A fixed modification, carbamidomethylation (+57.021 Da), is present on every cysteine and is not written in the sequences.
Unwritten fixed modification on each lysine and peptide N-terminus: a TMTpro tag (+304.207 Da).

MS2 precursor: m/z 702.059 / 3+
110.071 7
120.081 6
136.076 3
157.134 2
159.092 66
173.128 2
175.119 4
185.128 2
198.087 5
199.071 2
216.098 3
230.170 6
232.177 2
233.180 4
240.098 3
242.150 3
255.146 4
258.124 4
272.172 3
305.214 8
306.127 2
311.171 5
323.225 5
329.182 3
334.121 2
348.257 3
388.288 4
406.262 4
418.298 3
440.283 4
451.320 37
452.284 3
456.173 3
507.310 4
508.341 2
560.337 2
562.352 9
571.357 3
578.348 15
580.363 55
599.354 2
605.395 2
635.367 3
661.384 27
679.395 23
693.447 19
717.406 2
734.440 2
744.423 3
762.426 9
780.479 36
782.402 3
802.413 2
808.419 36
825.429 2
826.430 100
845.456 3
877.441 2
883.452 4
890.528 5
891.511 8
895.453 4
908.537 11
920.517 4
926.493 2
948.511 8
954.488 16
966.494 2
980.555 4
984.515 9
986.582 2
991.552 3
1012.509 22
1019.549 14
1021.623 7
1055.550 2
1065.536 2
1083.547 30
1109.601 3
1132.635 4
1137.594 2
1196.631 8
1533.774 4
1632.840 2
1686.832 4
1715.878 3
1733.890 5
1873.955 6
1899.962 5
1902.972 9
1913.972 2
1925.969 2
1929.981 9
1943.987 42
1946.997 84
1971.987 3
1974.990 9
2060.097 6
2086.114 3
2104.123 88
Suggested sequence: TTATM[+15.9949]WALQSIEK
Est. probability: 99%
Formula: C81[13C]14H156N18[15N]4O28S
Monoisotopic mass: 2103.1531 Da
Bonds covered: 12 of 12
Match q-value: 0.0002
Marked peaks: 451.320 is y_1, 580.363 is y_2, 693.447 is y_3, 780.479 is y_4, 908.537 is y_5, 1021.623 is y_6, 406.262 is b_1, 507.310 is b_2, 578.348 is b_3, 679.395 is b_4, 826.430 is b_5, 1012.509 is b_6, 1083.547 is b_7, 1196.631 is b_8, 562.352 is y_2-18, 890.528 is y_5-18, 891.511 is y_5-17, 560.337 is b_3-18, 661.384 is b_4-18, 762.426 is b_5-64, 808.419 is b_5-18, 948.511 is b_6-64, 1019.549 is b_7-64, 1065.536 is b_7-18, 1132.635 is b_8-64, 984.515 is a_6, 1055.550 is a_7, 157.134 is int(AL-28), 185.128 is int(AL), 198.087 is int(QS-18), 216.098 is int(QS), 242.150 is int(LQ), 258.124 is int(WA), 306.127 is int(M[+15.9949]W-28), 311.171 is int(LQS-18), 329.182 is int(LQS), 334.121 is int(M[+15.9949]W), 159.092 is immonium W, 305.214 is whole tag

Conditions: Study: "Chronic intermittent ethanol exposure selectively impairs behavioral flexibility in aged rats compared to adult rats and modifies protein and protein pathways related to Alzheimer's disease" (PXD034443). The sample was obtained from Rattus norvegicus. Experimental condition: material: hippocampus; time: aged (70 weeks old at start); tmt mix: ethanol gavage and water gavage rats; fraction: 9. Proteins were subjected to digestion with trypsin. The instrument was Q Exactive HF.